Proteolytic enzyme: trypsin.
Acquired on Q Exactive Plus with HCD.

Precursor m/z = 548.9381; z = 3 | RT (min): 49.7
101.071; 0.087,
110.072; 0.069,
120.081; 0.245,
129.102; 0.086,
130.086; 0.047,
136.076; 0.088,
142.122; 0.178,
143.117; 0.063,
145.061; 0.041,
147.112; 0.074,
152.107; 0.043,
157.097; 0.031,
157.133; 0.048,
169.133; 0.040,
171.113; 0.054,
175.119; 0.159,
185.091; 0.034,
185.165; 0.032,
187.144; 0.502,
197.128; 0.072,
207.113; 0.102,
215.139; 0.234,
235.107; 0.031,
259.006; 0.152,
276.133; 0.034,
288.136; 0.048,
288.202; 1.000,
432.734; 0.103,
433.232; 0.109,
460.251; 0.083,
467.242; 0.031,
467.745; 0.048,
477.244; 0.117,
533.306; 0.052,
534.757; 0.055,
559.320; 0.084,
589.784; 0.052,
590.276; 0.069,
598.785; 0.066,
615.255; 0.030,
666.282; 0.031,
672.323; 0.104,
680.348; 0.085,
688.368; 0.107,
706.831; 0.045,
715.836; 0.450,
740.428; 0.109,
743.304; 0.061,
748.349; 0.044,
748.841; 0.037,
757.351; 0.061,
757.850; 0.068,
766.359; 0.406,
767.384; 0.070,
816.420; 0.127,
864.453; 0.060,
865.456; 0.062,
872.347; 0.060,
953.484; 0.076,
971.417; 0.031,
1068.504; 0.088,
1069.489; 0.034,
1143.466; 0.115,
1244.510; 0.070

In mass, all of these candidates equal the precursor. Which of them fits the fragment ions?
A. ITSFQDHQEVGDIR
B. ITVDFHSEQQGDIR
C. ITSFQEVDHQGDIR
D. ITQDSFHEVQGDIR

A

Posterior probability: 0.99
Ion assignments:
101.071  immonium Q
110.072  immonium H
120.081  immonium F
129.102  internal VG-28
157.097  internal VG
175.119  y1
187.144  a2
197.128  b2-18
207.113  internal SF-28
215.139  b2
235.107  internal SF
276.133  internal FQ
288.202  y2
460.251  y4
477.244  y8^2
534.757  y9^2
559.320  y5
589.784  y10-18^2
590.276  y10-17^2
598.785  y10^2
672.323  y11^2
688.368  y6
706.831  y12-18^2
715.836  y12^2
757.351  y13-18^2
757.850  y13-17^2
766.359  y13^2
816.420  y7
953.484  y8
1068.504  y9